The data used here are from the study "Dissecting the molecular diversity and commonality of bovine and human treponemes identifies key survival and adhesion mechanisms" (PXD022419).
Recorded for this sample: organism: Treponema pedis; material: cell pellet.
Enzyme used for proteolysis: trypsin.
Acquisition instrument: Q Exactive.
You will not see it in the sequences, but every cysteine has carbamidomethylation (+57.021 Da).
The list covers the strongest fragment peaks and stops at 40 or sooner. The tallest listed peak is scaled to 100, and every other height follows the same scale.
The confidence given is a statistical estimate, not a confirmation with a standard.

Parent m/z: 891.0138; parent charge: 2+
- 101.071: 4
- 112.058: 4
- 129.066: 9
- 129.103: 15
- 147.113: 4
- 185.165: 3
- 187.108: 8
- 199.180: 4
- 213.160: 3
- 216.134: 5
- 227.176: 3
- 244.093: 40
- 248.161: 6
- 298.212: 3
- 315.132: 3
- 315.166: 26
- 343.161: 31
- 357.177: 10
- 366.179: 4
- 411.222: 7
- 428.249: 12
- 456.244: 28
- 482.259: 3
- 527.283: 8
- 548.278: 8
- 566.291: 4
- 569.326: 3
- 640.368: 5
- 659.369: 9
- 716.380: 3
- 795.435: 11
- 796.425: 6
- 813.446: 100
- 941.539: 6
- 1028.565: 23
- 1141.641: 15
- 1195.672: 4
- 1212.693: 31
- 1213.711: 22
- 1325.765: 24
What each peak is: 101.071 = a2, 129.066 = b2, 129.103 = y1-H2O, 147.113 = y1, 185.165 = int(VL-CO), 199.180 = int(LI-CO), 213.160 = int(VL), 216.134 = int(SK), 227.176 = int(LI), 244.093 = b3, 248.161 = y2, 298.212 = int(LIA), 315.166 = a4, 343.161 = b4, 366.179 = int(PGPN), 428.249 = a5, 456.244 = b5, 566.291 = int(PGPNTV), 569.326 = b6, 640.368 = b7, 659.369 = y6, 716.380 = y7, 795.435 = y8-H2O, 796.425 = y8-NH3, 813.446 = y8, 941.539 = y9, 1028.565 = y10, 1141.641 = y11, 1195.672 = y12-NH3, 1212.693 = y12, 1325.765 = y13
Assignment: GADVLIALSKPGPNTVTK
Confidence: near certain
Modified residues: none
Chemical formula: C79H137N21O25
Error: +2.0 ppm
Cleavages seen: 13 of 17
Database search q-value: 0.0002
Precursor neutral mass: 1780.013 Da